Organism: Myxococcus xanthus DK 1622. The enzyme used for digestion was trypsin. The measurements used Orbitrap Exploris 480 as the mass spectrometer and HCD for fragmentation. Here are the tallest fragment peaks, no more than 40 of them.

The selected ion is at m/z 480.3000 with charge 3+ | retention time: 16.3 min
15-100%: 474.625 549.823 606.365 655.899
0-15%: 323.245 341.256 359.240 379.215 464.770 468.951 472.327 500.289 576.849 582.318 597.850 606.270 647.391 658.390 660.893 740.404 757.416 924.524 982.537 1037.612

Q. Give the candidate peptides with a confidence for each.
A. KVLVANRGEIAIR
Confidence: 0.99

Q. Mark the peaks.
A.
- 359.24: y3 +AIR
- 472.33: y4 +I
- 658.39: y6 +GE
- 464.77: y8^2 +NR
- 500.29: y9^2 +A
- 549.82: y10^2 +V
- 606.37: y11^2 +L
- 655.90: y12^2 +V
- 341.26: b3 +KVL
- 982.54: y9-NH3
- 597.85: y11-NH3^2
- 647.39: y12-NH3^2
- 323.25: b3-H2O
- 474.63: parent-NH3^3

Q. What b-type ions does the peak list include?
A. b3.

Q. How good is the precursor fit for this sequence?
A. The m/z calculates to 480.2999, so the error is +0.1 ppm.

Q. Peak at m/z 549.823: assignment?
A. mz=549.823; ion=y10^2; description=the last 10 residues (VANRGEIAIR), charge 2+